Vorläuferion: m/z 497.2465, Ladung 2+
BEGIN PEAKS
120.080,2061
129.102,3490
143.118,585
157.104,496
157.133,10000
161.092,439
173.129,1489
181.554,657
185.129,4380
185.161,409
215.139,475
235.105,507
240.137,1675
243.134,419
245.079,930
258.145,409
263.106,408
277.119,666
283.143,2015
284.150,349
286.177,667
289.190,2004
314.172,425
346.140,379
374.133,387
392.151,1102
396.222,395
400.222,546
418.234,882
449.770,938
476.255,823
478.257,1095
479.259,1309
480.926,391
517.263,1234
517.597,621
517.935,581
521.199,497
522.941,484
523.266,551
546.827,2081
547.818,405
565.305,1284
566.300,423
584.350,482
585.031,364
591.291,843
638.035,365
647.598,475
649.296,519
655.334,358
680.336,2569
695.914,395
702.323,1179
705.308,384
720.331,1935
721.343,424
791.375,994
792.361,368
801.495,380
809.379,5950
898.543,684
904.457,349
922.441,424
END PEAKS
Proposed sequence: ALEDFEKAA 99%
Calculated mass: 992.4815 Da; Intensity explained: 57%; Bonds covered: 8 of 8; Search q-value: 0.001
Identified fragments:
BEGIN PEAKS
120.080,2061 immonium F
129.102,3490 none
143.118,585 none
157.104,496 none
157.133,10000 a_2
161.092,439 y_2
173.129,1489 none
181.554,657 none
185.129,4380 b_2
185.161,409 none
215.139,475 int(LE-CO)
235.105,507 none
240.137,1675 int(EK-H2O)
243.134,419 int(LE)
245.079,930 int(ED)
258.145,409 int(EK)
263.106,408 int(DF)
277.119,666 int(FE)
283.143,2015 none
284.150,349 none
286.177,667 a_3
289.190,2004 y_3
314.172,425 b_3
346.140,379 none
374.133,387 none
392.151,1102 int(EDF)
396.222,395 none
400.222,546 y_4-H2O
418.234,882 y_4
449.770,938 none
476.255,823 int(FEKA)
478.257,1095 none
479.259,1309 none
480.926,391 none
517.263,1234 none
517.597,621 none
517.935,581 none
521.199,497 none
522.941,484 none
523.266,551 none
546.827,2081 none
547.818,405 none
565.305,1284 y_5
566.300,423 none
584.350,482 none
585.031,364 none
591.291,843 none
638.035,365 none
647.598,475 none
649.296,519 none
655.334,358 none
680.336,2569 y_6
695.914,395 none
702.323,1179 none
705.308,384 b_6
720.331,1935 none
721.343,424 none
791.375,994 y_7-H2O
792.361,368 y_7-NH3
801.495,380 none
809.379,5950 y_7
898.543,684 none
904.457,349 b_8
922.441,424 y_8
END PEAKS

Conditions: Origin (species): Homo sapiens. The peptides were measured without protease digestion. Mass spectrometer Orbitrap Eclipse, fragmentation HCD.